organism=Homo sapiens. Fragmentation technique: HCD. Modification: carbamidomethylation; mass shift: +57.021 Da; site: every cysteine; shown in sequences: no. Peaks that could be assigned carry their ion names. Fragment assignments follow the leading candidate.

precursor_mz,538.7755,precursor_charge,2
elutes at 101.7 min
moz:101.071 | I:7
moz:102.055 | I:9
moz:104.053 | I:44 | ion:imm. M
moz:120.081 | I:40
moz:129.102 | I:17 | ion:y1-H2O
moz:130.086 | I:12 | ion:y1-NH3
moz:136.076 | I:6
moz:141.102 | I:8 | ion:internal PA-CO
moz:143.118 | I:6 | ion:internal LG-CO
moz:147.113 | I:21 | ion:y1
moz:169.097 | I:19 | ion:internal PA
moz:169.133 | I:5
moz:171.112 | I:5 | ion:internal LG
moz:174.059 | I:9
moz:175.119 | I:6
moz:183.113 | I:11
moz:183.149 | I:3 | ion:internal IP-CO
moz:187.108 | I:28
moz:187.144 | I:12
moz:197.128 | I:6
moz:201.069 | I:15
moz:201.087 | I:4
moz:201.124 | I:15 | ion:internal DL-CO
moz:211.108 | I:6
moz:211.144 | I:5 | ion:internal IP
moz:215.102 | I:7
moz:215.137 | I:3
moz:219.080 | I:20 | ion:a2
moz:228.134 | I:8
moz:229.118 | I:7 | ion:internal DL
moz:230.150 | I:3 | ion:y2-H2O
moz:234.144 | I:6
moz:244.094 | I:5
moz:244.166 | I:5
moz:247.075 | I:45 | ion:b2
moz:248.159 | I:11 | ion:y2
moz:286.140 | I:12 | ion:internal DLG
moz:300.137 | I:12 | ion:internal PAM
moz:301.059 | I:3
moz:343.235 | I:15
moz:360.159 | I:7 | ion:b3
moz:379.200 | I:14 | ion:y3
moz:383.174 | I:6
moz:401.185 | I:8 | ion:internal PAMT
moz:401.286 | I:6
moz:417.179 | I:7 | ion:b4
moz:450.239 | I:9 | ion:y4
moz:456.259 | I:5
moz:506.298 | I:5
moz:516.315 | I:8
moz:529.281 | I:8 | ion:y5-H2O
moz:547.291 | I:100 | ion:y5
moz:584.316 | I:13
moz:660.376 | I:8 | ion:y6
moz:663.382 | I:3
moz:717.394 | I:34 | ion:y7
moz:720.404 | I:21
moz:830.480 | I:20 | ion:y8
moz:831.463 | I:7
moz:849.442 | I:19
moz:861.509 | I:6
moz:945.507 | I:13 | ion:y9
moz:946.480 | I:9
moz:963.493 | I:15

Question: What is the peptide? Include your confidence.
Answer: MDLGIPAMTK
Probability: 99%

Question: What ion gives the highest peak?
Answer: m/z 547.291 is assigned as y5, that is, the last 5 residues (PAMTK), charge 1+.

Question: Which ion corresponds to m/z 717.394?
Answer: The peak at m/z 717.394 is assigned to y7, which represents the last 7 residues (GIPAMTK), charge 1+.